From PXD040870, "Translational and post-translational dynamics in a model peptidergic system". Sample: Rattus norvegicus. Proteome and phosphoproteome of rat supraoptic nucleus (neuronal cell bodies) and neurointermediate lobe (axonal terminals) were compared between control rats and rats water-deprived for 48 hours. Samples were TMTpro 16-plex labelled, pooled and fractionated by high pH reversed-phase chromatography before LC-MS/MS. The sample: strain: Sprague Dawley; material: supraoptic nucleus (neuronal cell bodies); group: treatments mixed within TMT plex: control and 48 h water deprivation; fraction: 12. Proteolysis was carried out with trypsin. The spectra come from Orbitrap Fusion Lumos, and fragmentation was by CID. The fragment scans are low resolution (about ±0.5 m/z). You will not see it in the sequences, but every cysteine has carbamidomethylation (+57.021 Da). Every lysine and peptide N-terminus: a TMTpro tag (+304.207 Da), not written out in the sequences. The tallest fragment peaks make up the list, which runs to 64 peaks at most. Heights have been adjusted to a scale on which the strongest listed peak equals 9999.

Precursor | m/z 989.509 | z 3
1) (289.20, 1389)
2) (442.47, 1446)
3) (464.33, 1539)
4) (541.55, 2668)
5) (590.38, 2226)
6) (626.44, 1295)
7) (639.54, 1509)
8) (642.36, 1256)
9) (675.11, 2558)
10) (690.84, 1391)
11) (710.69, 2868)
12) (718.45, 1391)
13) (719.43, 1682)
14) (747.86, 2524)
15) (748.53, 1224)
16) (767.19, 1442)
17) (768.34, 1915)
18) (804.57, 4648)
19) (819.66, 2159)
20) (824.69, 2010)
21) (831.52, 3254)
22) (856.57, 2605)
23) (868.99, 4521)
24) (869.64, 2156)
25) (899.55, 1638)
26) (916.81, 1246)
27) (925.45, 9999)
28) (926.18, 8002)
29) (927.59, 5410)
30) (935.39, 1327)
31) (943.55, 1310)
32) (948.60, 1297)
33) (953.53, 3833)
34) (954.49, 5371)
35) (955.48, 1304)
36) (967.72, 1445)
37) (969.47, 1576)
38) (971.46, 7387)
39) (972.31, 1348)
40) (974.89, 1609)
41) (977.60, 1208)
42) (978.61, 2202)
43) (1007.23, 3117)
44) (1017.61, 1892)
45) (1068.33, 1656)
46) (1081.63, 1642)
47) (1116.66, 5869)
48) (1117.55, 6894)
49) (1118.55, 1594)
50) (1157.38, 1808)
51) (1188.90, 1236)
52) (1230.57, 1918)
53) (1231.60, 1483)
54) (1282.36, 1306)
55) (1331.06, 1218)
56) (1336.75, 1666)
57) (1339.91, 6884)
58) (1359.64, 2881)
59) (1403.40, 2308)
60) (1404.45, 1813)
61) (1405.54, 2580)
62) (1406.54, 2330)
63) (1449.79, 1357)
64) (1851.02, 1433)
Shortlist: {"SLITHAPNLENIELYWNSYN(+0.98)NR": "strong, 90%", "SLITHAPNLENIELYWN(+0.98)SYNNR": "very weak, 5%"}
Positional isomers that this scan does not fully resolve.
PTMs: deamidation on N20
Intensity explained: 50%
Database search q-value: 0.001
Organism: Rattus norvegicus
Precursor neutral mass: 2965.505 Da
Order taken from the database: S1-T4, N8-L9, S18-Y19, N21-R22
Fragment assignments under the best match:
| m/z | ion |
|---|---|
| 289.20 | y(2) |
| 464.33 | b(6)(2+) |
| 590.38 | a(3) |
| 626.44 | b(9)(2+) |
| 690.84 | b(10)(2+) |
| 719.43 | b(4) |
| 747.86 | b(11)(2+) |
| 768.34 | y(6) |
| 804.57 | b(12)(2+) |
| 856.57 | b(5) |
| 868.99 | b(13)(2+) |
| 925.45 | b(14)(2+) |
| 927.59 | b(6) |
| 954.49 | y(7) |
| 955.48 | y(7) 13C |
| 971.46 | y(15)(2+) |
| 1007.23 | b(15)(2+) |
| 1117.55 | y(8) |
| 1118.55 | y(8) 13C |
| 1157.38 | b(17)(2+) |
| 1230.57 | y(9) |
| 1282.36 | b(19)(2+) |
| 1339.91 | b(20)(2+) |
| 1359.64 | y(10) |